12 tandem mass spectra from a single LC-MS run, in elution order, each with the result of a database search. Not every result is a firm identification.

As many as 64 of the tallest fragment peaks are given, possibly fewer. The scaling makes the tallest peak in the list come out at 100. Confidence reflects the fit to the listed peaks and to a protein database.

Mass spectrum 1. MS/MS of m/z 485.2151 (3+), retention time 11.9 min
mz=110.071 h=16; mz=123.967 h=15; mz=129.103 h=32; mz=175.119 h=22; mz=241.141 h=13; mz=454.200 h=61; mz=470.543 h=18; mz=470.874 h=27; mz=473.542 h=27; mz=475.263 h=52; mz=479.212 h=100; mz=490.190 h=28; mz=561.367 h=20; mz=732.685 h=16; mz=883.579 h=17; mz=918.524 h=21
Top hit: no reliable match

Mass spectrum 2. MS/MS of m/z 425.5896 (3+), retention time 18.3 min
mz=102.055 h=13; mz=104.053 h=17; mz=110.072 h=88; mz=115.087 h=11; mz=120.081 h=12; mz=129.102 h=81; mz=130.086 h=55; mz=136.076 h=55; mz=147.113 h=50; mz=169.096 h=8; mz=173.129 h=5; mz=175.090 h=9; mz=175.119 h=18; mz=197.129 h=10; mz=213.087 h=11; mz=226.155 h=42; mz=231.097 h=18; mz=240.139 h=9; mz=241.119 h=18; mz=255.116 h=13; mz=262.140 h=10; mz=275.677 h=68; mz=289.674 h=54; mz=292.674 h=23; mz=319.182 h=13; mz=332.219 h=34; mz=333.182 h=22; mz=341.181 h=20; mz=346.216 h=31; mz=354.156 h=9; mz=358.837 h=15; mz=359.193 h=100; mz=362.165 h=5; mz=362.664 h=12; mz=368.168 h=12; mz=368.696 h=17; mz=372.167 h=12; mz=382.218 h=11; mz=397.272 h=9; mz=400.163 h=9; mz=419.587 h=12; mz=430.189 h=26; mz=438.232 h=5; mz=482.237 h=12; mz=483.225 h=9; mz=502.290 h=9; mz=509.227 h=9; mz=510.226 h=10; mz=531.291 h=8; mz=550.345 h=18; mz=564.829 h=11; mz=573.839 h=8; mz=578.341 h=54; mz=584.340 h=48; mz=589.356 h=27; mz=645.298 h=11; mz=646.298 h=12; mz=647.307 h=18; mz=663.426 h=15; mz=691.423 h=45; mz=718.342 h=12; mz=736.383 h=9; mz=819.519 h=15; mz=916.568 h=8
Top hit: not identified

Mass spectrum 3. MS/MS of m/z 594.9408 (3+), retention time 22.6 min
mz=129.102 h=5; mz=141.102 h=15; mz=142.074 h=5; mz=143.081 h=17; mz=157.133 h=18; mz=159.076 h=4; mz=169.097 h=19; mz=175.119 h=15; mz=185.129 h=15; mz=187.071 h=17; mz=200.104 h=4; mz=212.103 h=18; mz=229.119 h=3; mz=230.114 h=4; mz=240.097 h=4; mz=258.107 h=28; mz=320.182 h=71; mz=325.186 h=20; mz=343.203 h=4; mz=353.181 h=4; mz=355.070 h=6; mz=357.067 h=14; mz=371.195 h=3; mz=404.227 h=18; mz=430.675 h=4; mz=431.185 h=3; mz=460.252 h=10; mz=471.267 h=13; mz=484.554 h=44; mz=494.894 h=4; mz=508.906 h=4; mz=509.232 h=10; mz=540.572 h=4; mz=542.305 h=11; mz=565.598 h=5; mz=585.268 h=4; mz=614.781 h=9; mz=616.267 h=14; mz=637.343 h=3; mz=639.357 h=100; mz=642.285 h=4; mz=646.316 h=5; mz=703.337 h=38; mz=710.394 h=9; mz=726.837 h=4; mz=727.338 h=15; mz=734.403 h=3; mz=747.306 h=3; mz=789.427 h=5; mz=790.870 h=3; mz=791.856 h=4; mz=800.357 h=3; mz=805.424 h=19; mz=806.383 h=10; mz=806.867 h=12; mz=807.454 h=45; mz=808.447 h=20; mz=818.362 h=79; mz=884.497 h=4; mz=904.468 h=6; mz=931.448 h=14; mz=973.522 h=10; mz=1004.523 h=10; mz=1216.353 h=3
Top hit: unknown

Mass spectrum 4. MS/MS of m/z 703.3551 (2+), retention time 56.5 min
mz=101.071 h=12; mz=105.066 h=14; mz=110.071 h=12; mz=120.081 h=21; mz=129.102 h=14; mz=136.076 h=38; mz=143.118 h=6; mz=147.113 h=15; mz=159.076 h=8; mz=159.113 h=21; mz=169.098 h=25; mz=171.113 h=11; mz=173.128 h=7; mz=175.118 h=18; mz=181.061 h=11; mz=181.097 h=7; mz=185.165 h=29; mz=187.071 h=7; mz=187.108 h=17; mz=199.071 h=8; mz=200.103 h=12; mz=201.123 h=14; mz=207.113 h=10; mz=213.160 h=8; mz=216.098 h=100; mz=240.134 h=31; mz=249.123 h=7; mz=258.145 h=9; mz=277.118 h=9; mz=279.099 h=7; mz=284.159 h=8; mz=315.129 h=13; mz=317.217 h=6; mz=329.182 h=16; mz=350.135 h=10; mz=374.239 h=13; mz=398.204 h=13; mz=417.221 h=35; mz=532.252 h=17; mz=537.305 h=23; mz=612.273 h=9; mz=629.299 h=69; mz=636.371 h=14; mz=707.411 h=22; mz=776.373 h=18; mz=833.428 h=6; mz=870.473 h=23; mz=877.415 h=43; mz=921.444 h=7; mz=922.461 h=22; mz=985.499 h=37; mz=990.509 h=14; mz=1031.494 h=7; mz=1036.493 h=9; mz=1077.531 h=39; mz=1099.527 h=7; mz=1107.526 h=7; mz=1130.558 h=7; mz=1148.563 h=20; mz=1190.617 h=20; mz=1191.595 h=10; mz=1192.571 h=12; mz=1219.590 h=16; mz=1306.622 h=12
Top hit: VSAYDYAVYGGLK
Reliability: 99%
Alternatives: none in contention
Calculated mass: 1404.6925 Da
Share of listed intensity explained: 34%
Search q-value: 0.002
Protein's organism: Paracoccus denitrificans
Peak identities: 136.076 imm. Y; 985.499 y9; 240.134 b3-H2O; 169.098 b2-H2O; 537.305 y5; 870.473 y8; 707.411 y7; 159.113 a2; 1148.563 y10; 187.108 b2; 1219.590 y11; 147.113 y1; 129.102 y1-H2O; 636.371 y6; 374.239 y4; 1306.622 y12; 350.135 int(AYD); 258.145 b3; 1130.558 y10-H2O; 317.217 y3
Probable co-eluting peptide: SQISLTFPDGNAR, 2+, precursor 703.36. Ions: 175.118 y1; 216.098 b2; 329.182 b3; 417.221 y4; 629.299 y6; 776.373 y7; 877.415 y8; 1077.531 y10; 1190.617 y11

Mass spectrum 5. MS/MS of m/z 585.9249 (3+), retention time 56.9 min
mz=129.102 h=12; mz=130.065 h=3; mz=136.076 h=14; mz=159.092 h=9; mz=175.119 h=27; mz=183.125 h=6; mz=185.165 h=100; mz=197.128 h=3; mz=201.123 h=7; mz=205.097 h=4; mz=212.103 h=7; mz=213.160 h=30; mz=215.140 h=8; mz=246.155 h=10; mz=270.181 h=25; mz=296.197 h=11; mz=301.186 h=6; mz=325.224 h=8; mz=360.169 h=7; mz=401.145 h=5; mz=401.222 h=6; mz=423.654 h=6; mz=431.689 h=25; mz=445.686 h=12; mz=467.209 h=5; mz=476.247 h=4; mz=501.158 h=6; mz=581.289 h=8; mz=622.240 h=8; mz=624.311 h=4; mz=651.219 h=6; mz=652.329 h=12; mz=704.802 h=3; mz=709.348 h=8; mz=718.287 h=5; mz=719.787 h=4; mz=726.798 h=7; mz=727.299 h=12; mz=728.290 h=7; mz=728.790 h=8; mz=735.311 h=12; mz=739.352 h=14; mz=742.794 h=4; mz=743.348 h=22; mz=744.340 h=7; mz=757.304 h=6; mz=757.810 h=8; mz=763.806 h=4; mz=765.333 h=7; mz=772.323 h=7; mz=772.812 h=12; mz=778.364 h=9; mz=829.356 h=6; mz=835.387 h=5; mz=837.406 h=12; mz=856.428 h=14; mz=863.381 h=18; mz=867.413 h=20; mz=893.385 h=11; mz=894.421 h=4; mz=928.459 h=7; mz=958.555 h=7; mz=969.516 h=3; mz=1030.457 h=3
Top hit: no confident match

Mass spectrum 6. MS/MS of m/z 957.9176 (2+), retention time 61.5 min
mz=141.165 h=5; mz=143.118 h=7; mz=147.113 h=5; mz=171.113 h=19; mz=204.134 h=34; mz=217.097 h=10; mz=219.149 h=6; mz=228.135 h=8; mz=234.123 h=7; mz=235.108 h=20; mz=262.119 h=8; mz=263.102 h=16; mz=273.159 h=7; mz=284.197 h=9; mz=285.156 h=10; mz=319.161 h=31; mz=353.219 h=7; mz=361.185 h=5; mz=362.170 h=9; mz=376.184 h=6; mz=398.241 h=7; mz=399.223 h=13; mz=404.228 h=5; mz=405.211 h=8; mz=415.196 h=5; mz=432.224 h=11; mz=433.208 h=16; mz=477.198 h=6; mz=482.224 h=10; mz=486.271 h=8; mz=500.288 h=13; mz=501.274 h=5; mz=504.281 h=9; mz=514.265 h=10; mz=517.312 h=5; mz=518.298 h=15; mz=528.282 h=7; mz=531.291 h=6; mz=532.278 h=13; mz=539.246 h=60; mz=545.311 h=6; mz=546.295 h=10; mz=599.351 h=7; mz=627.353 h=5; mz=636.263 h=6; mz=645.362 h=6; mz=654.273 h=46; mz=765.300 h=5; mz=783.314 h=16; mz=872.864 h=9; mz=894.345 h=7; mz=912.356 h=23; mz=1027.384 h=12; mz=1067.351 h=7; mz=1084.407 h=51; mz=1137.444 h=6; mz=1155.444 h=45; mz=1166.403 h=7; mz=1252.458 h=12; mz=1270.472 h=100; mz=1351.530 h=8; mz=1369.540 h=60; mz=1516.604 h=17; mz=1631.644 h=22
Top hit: no peptide assigned
Part of the spectrum fits: IGLNFVDAGDEEDGYDGK, 2+, precursor 957.42. Ions: 147.113 y1; 171.113 b2; 204.134 y2; 284.197 b3; 319.161 y3; 398.241 b4; 482.224 y4; 539.246 y5; 545.311 b5; 654.273 y6; 783.314 y7; 912.356 y8; 1027.384 y9; 1084.407 y10; 1155.444 y11; 1270.472 y12; 1369.540 y13; 1516.604 y14

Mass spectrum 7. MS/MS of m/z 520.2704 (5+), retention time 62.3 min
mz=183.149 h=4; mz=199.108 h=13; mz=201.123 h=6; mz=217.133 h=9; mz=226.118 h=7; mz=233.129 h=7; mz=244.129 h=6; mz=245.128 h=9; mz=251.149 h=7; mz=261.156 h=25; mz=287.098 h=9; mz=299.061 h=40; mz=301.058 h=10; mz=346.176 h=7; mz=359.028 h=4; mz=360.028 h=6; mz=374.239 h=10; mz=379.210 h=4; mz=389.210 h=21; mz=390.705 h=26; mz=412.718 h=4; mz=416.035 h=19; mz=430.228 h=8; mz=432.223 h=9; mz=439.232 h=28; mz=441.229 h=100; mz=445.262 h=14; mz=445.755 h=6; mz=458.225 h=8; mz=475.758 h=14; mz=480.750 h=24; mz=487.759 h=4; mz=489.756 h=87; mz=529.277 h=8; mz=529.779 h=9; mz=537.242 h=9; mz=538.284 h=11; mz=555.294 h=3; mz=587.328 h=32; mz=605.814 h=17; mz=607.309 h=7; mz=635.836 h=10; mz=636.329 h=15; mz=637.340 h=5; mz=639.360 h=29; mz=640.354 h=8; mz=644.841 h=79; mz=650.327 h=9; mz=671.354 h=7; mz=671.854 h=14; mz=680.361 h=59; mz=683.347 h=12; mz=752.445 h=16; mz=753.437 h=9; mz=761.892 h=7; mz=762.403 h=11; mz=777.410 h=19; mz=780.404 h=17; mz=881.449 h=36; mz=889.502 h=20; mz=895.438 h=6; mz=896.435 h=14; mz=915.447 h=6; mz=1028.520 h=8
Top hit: unknown

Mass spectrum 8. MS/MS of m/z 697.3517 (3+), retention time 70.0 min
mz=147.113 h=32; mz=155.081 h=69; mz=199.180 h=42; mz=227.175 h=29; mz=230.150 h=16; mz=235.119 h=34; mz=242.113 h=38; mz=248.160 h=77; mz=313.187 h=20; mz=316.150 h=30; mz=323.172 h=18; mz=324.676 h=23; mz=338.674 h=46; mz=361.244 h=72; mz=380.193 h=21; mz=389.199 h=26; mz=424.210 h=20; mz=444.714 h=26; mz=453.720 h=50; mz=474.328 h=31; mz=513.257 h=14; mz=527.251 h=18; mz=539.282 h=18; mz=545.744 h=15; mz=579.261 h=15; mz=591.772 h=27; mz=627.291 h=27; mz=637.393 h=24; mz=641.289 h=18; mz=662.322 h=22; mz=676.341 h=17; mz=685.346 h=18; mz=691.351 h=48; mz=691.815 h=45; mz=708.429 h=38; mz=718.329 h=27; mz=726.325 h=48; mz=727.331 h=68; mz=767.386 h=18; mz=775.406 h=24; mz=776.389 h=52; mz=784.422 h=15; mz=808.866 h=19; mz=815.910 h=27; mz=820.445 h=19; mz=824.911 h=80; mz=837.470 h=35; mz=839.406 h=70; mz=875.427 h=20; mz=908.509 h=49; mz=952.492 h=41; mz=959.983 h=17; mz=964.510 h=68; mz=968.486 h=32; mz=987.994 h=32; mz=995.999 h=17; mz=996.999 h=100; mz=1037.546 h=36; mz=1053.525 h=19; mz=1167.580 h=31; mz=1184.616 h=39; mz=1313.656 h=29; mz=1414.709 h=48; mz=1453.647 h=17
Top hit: unidentified

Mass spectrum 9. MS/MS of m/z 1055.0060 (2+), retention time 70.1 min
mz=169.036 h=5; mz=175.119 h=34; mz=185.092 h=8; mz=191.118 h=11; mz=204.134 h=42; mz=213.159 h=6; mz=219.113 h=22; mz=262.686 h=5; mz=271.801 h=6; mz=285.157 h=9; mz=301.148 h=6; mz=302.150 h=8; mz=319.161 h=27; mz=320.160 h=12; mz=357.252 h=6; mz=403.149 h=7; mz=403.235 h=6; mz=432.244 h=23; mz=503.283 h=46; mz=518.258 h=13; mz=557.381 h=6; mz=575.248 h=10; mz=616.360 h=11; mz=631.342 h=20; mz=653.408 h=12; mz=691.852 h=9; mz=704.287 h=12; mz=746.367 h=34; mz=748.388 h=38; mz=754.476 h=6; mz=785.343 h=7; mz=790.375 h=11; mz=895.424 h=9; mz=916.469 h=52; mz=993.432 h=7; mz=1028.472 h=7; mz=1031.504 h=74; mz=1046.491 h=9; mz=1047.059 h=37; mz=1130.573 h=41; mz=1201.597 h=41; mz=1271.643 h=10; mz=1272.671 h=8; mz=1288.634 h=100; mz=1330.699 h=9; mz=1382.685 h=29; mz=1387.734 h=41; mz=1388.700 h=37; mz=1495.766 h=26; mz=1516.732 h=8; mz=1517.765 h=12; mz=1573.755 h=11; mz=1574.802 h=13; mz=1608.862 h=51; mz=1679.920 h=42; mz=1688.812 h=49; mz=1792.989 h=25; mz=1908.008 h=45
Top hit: unidentified

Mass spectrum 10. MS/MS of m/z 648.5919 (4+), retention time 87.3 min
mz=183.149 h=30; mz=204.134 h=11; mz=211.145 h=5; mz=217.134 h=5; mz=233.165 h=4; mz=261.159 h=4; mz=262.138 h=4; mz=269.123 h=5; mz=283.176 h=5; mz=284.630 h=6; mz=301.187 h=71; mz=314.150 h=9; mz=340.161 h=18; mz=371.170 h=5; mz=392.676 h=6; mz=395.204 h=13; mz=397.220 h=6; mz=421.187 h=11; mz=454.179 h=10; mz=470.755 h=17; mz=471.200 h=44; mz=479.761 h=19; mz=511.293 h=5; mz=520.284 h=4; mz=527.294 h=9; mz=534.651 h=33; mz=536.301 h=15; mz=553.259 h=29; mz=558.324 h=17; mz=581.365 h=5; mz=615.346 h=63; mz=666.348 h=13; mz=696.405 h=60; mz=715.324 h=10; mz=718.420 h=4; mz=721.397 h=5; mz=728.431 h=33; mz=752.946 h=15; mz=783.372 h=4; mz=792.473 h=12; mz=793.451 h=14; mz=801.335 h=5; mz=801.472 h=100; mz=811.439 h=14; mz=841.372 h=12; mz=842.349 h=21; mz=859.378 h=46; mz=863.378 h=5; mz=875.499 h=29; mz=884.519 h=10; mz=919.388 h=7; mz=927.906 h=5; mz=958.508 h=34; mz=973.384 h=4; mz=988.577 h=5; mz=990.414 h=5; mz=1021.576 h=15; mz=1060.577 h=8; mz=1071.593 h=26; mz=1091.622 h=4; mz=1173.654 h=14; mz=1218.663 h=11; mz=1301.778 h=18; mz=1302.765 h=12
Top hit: no confident match

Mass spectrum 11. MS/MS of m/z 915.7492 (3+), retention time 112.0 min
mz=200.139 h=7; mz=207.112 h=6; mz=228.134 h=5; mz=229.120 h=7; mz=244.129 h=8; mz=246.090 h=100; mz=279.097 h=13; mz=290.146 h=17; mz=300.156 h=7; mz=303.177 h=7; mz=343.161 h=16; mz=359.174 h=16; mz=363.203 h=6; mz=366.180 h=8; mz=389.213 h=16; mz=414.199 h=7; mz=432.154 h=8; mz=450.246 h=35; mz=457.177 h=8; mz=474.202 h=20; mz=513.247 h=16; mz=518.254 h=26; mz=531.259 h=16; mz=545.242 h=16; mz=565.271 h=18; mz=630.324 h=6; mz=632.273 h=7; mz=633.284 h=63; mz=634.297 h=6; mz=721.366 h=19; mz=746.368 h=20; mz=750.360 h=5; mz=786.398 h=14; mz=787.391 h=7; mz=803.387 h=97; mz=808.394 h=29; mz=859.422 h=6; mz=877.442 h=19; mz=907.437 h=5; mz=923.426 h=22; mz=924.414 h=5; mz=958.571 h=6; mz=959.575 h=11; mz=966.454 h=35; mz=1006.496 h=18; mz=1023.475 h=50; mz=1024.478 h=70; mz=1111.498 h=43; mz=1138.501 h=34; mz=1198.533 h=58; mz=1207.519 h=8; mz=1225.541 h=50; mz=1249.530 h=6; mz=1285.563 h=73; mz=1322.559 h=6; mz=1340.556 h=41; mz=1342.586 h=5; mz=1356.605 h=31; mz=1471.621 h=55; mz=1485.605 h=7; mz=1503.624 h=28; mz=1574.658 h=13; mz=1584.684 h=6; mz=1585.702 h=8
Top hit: no confident match

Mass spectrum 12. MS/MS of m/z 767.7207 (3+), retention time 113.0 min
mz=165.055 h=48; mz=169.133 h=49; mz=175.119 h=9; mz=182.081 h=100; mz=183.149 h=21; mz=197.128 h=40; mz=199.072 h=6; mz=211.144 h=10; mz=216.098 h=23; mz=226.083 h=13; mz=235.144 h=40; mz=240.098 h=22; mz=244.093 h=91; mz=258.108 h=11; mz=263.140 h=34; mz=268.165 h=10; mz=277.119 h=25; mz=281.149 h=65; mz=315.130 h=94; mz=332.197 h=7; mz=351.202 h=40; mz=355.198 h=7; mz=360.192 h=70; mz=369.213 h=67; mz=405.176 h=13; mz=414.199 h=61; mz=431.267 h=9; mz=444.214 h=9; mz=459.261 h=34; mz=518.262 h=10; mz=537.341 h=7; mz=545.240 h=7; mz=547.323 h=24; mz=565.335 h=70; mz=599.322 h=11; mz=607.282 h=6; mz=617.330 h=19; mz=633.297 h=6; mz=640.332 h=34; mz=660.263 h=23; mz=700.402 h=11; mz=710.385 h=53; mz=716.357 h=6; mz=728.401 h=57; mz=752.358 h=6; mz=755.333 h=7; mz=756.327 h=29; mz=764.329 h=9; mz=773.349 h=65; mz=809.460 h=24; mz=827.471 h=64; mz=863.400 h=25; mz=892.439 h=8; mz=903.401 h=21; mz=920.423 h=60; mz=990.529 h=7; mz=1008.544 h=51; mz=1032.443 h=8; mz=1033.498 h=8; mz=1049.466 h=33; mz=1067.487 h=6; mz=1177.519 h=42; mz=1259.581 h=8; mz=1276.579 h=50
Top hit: not identified

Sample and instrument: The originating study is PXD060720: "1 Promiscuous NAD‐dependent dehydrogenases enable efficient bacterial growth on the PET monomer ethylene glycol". Derived from Paracoccus denitrificans SD1. Conditions of this sample: material: cells. The proteins were cleaved with trypsin. Recorded with HCD fragmentation (instrument: Orbitrap Exploris 480).